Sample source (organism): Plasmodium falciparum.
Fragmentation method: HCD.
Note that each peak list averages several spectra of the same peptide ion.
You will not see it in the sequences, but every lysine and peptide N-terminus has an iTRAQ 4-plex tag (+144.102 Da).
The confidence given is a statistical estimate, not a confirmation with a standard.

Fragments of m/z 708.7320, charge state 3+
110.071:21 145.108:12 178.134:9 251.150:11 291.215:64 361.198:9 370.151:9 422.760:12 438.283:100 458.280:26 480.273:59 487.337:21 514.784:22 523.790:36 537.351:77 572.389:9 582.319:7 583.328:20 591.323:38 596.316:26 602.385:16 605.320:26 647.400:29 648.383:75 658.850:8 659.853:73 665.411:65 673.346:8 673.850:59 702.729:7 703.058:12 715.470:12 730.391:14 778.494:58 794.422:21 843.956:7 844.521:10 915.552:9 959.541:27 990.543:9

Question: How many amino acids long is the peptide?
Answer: Residue count: 14.

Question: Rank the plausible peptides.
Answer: GQKLEDSYHLQVFK
Posterior probability: 99%

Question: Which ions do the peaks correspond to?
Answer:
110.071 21 immonium H
145.108 12 whole tag
178.134 9 unknown
251.150 11 int. HL
291.215 64 y1
361.198 9 unknown
370.151 9 unknown
422.760 12 b5^2
438.283 100 y2
458.280 26 y6^2
480.273 59 b6^2
487.337 21 unknown
514.784 22 b7-H2O^2
523.790 36 b7^2
537.351 77 y3
572.389 9 unknown
582.319 7 unknown
583.328 20 y8^2
591.323 38 unknown
596.316 26 b8-H2O^2
602.385 16 b3
605.320 26 b8^2
647.400 29 y4-H2O
648.383 75 y4-NH3
658.850 8 unknown
659.853 73 unknown
665.411 65 y4
673.346 8 unknown
673.850 59 b9^2
702.729 7 precursor-H2O^3
703.058 12 precursor-NH3^3
715.470 12 b4
730.391 14 b10^2
778.494 58 y5
794.422 21 b11^2
843.956 7 b12^2
844.521 10 unknown
915.552 9 y6
959.541 27 b6
990.543 9 unknown

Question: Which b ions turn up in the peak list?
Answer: b3, b4, b5, b6, b7, b8, b9, b10, b11 and b12.

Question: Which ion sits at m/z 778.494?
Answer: The peak at m/z 778.494 is y5: the last 5 residues (LQVFK), charge 1+.

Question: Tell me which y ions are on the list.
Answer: y1, y2, y3, y4, y5, y6 and y8.